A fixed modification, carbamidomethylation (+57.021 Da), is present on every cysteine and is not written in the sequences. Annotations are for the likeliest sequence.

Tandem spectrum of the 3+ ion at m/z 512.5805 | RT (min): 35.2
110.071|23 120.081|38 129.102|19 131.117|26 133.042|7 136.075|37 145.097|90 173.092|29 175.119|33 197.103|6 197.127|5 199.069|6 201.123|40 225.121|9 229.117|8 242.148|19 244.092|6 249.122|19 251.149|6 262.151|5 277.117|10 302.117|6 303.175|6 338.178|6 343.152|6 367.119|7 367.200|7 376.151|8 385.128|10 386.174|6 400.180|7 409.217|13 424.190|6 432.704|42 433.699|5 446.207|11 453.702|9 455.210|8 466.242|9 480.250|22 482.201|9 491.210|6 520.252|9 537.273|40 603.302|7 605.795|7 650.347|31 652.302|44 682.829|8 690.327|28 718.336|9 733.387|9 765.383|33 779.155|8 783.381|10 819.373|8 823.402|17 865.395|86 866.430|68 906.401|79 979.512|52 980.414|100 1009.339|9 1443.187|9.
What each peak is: y1 at 175.12, y2 at 262.15, y3 at 409.22, y4 at 537.27, y5 at 652.30, y6 at 765.38, y7 at 866.43, y8 at 979.51, b2 at 173.09, b7^2 at 386.17, y4-NH3 at 520.25, a2 at 145.10, int(SHI) at 338.18, int(CSH-H2O) at 367.12, int(CSH) at 385.13, imm. H at 110.07, imm. F at 120.08, imm. C(cam) at 133.04
Candidate: TACSHITIDQFSR
Posterior probability: 99%
Calculated mass: 1534.7198 Da
Error: -0.1 ppm
Explained intensity: 39%

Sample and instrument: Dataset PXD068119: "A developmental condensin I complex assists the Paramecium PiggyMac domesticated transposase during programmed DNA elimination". Source species: Paramecium tetraurelia. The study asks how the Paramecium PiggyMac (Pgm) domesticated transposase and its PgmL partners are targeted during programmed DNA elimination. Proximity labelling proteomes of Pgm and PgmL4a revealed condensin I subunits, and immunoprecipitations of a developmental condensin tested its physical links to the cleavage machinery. The protease used was trypsin. Data were collected on timsTOF Pro 2.